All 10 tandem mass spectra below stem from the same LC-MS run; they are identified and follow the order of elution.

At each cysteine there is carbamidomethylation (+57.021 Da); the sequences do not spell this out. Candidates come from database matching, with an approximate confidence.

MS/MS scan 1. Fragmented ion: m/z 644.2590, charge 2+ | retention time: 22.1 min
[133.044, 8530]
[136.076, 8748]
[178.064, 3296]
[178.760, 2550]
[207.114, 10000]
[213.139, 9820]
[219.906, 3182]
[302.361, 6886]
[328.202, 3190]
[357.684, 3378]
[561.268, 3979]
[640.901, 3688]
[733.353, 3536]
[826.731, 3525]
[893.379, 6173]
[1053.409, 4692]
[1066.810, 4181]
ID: AYCCATGNDQK [good]
Modifications: only the fixed ones; Monoisotopic mass: 1286.5020 Da; Matched intensity: 51%; Backbone bonds with an ion: 4 of 10; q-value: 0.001; Taxon: Saccharomyces cerevisiae; Order taken from the database: A1-Y2, A5-T6, G7-K11
Annotation: 133.04: imm C(cam), 136.08: imm Y, 207.11: a2, 561.27: y5, 733.35: y7, 893.38: y8, 1053.41: y9

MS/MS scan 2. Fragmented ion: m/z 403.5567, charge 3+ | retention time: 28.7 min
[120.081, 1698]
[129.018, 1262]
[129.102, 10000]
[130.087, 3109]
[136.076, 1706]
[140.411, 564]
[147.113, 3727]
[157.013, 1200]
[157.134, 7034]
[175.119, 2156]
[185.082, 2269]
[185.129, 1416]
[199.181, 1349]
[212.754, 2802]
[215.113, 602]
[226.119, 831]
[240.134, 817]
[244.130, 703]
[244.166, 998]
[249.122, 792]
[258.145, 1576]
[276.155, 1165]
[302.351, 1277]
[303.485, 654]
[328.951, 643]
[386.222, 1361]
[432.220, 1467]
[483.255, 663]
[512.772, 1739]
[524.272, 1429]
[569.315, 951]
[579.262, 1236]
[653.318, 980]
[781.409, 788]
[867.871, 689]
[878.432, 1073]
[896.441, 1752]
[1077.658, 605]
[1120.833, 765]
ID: ALKDKETFEK [firm]
Modifications: none; Monoisotopic mass: 1207.6449 Da; Matched intensity: 61%; Backbone bonds with an ion: 8 of 9; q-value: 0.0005; Taxon: Saccharomyces cerevisiae; Order taken from the database: T7-F8
Annotation: 120.08: imm F, 129.10: y1-H2O, 130.09: y1-NH3, 147.11: y1, 157.13: a2, 185.13: b2, 244.13: KD internal, 249.12: TF internal, 258.15: y2-H2O, 276.16: y2, 512.77: y8 2+, 524.27: y4, 569.32: y9 2+, 653.32: y5, 781.41: y6, 878.43: y7-H2O, 896.44: y7

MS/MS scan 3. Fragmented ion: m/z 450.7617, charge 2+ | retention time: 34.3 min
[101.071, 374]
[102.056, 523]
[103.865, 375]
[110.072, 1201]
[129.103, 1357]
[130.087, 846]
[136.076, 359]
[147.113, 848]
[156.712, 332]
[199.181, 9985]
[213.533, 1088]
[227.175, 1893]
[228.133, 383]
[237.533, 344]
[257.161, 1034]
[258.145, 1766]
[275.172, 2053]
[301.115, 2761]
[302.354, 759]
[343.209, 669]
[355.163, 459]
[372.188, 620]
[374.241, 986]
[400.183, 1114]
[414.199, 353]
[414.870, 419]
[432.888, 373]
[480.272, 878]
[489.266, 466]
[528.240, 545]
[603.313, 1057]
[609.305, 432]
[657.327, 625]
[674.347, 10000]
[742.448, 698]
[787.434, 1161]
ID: LIANDVQK [firm]
Modifications: none; Monoisotopic mass: 899.5076 Da; Matched intensity: 79%; Backbone bonds with an ion: 7 of 7; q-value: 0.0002; Taxon: Saccharomyces cerevisiae; Order taken from the database: none
Annotation: 101.07: imm Q, 129.10: y1-H2O, 130.09: y1-NH3, 147.11: y1, 199.18: a2, 227.18: b2, 228.13: VQ internal, 257.16: y2-H2O, 258.15: y2-NH3, 275.17: y2, 301.12: AND internal, 374.24: y3, 400.18: ANDV internal, 414.20: IAND internal, 489.27: y4, 603.31: y5, 657.33: y6-NH3, 674.35: y6, 787.43: y7

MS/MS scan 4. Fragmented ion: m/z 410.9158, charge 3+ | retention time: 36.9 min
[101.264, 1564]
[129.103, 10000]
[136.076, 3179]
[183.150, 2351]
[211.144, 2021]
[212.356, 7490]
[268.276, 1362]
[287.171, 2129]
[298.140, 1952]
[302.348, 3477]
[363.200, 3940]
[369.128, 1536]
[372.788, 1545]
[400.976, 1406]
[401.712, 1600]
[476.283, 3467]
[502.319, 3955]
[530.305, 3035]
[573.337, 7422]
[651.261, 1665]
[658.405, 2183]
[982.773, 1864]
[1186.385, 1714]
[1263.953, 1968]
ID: RPIYKPLTSR [good]
Modifications: none; Monoisotopic mass: 1229.7244 Da; Matched intensity: 35%; Backbone bonds with an ion: 4 of 9; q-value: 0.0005; Taxon: Saccharomyces cerevisiae; Order taken from the database: R1-Y4, T8-R10
Annotation: 136.08: imm Y, 287.17: y5 2+, 363.20: y3, 476.28: y4, 530.31: b4, 573.34: y5, 658.41: b5

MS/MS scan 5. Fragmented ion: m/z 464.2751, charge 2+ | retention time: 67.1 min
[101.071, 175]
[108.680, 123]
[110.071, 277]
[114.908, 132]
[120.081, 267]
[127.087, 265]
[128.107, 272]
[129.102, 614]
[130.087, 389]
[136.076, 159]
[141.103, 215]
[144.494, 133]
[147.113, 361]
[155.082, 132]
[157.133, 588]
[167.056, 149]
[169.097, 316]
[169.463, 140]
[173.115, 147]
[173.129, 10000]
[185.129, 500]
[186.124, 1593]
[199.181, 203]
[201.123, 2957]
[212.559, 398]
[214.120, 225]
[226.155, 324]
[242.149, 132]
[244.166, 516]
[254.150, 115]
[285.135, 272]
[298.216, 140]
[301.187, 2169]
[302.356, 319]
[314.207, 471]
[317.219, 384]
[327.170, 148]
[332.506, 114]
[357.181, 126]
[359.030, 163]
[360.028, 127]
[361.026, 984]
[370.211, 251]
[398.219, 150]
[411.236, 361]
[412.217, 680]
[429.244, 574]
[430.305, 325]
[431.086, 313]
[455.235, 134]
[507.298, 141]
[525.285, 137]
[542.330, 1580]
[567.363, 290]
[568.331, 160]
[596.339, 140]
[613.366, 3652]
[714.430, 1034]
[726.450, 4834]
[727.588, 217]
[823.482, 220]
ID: NVFHIGLK [good]
Modifications: none; Monoisotopic mass: 926.5338 Da; Matched intensity: 14%; Backbone bonds with an ion: 5 of 7; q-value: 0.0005; Taxon: Saccharomyces cerevisiae; Order taken from the database: N1-V2, G6-L7
Annotation: 110.07: imm H, 120.08: imm F, 129.10: y1-H2O, 130.09: y1-NH3, 147.11: y1, 186.12: a2, 214.12: b2, 317.22: y3, 430.31: y4, 567.36: y5, 714.43: y6

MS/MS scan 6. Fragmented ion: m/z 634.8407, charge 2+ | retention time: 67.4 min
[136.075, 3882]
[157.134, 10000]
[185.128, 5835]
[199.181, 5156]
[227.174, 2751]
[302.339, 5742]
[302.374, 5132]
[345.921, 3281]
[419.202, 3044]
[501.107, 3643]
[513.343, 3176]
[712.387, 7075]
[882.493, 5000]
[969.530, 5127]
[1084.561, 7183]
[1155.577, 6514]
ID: IADSGLTTLSYK [good]
Modifications: none; Monoisotopic mass: 1267.6660 Da; Matched intensity: 61%; Backbone bonds with an ion: 5 of 11; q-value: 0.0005; Taxon: Saccharomyces cerevisiae; Order taken from the database: G5-L6, T7-K12
Annotation: 136.08: imm Y, 157.13: a2, 185.13: b2, 712.39: y6, 882.49: y8, 969.53: y9, 1084.56: y10, 1155.58: y11

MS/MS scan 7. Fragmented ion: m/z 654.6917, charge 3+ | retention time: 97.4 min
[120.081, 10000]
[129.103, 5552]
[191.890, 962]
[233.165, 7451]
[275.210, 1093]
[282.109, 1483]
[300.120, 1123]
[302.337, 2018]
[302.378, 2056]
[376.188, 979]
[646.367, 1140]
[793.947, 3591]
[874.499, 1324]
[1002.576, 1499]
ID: FIDPSLTWKDIEELKK [good]
Modifications: none; Monoisotopic mass: 1961.0510 Da; Matched intensity: 87%; Backbone bonds with an ion: 5 of 15; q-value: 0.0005; Taxon: Saccharomyces cerevisiae; Order taken from the database: F1-D3, P4-W8, D10-I11, E12-L14
Annotation: 120.08: imm F, 129.10: y1-H2O, 233.17: a2, 275.21: y2, 282.11: DPS-H2O internal, 300.12: DPS internal, 376.19: b3, 646.37: y5, 793.95: y13 2+, 874.50: y7, 1002.58: y8

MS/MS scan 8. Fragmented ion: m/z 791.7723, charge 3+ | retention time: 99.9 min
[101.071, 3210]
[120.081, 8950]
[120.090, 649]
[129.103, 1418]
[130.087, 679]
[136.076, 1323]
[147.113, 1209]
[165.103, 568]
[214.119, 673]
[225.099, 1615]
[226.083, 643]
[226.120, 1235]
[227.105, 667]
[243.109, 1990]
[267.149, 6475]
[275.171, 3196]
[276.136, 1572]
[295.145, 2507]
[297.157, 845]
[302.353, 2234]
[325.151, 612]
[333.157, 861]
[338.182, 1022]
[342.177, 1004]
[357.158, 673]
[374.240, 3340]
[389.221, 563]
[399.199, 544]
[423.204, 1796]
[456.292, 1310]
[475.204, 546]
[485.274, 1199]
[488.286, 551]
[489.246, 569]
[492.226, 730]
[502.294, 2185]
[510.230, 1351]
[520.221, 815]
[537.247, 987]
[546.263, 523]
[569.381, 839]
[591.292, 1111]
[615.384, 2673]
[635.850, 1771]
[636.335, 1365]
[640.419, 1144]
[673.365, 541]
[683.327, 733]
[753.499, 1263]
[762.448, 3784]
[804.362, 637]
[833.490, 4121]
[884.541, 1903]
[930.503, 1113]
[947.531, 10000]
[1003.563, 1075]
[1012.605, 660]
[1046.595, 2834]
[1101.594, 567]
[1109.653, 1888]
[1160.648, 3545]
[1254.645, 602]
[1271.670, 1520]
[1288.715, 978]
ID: (pyro)-QKPPKDVPEVYPQMLALPIAR [good]
Modifications: cyclisation to pyroglutamate on the N-terminus; Monoisotopic mass: 2372.2926 Da; Matched intensity: 13%; Backbone bonds with an ion: 8 of 20; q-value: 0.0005; Taxon: Saccharomyces cerevisiae; Order taken from the database: Q1-V10, P18-R21
Annotation: 101.07: imm Q, 136.08: imm Y, 456.29: y4, 569.38: y5, 640.42: y6, 753.50: y7, 884.54: y8, 1012.61: y9, 1101.59: b10, 1109.65: y10

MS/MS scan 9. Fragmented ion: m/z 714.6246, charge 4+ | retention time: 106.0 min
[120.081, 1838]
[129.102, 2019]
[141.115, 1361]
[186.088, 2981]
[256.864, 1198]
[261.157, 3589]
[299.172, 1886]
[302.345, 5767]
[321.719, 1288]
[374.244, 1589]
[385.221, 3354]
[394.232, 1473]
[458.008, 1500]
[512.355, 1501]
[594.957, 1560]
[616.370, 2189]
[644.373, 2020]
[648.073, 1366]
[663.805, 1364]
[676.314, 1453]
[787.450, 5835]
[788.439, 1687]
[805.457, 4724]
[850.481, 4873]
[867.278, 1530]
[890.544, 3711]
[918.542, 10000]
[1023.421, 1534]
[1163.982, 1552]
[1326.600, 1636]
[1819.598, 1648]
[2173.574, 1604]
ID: RIFSLTSILANAIENDSCPHELINK [good]
Modifications: only the fixed ones; Monoisotopic mass: 2854.4647 Da; Matched intensity: 65%; Backbone bonds with an ion: 8 of 24; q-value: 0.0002; Taxon: Saccharomyces cerevisiae; Order taken from the database: R1-S7, L9-A12, I13-E14, N15-C18, P19-H20, E21-L22, N24-K25
Annotation: 120.08: imm F, 129.10: y1-H2O, 186.09: AN internal, 261.16: y2, 299.17: LAN internal, 374.24: y3, 394.23: b7-H2O 2+, 616.37: y5, 644.37: b12 2+, 663.81: y11 2+, 787.45: b7-H2O, 788.44: b7-NH3, 805.46: b7, 850.48: y7, 890.54: a8, 918.54: b8, 1326.60: y11

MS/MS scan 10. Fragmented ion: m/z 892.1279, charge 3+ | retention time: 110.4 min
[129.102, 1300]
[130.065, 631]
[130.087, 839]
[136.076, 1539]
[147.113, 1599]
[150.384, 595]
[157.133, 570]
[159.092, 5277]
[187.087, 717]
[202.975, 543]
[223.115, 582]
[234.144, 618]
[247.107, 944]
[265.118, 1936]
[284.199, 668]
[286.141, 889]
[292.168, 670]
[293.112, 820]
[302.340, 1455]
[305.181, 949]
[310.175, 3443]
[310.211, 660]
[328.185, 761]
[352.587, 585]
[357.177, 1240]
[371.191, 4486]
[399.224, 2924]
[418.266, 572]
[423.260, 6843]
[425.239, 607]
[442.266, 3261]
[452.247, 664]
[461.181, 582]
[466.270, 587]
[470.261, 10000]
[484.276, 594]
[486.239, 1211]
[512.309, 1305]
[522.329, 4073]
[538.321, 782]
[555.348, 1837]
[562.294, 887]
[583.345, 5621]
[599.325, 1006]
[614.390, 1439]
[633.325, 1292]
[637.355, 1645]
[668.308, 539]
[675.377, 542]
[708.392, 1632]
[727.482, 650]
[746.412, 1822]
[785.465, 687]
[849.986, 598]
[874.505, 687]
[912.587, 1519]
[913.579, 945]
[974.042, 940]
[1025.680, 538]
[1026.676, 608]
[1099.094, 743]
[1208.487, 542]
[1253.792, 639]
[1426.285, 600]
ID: EYWSYTFEDSLDLLGKLPVIASK [good]
Modifications: none; Monoisotopic mass: 2673.3578 Da; Matched intensity: 27%; Backbone bonds with an ion: 10 of 22; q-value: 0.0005; Taxon: Saccharomyces cerevisiae; Order taken from the database: E1-Y2, W3-L11, D12-L13, G15-K16, P18-V19
Annotation: 129.10: y1-H2O, 130.09: y1-NH3, 136.08: imm Y, 147.11: y1, 159.09: imm W, 234.14: y2, 265.12: a2, 284.20: LLG internal, 293.11: b2, 305.18: y3, 310.21: LPV internal, 399.22: DLLG internal, 418.27: y4, 461.18: b3-H2O, 614.39: y6, 727.48: y7, 912.59: y9, 1025.68: y10, 1026.68: y10 13C, 1253.79: y12

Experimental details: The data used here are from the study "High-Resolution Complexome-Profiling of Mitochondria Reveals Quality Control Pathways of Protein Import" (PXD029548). The material is from Saccharomyces cerevisiae. Complexome profiling of yeast mitochondria: digitonin-solubilised mitochondrial protein assemblies were separated by blue native gel electrophoresis, the gel lane was cryo-sliced into 0.3 mm slices and each slice was analysed by quantitative LC-MS to build abundance-mass profiles for the mitochondrial proteome. The profiles were used to find assemblies and quality-control factors at the protein import gate. Conditions of this sample: material: isolated mitochondria; extract: digitonin-solubilised protein complexes, blue native gel slice; fraction: gel slice 113. Peptides were produced with trypsin as the protease. Instrument = Orbitrap Exploris 480.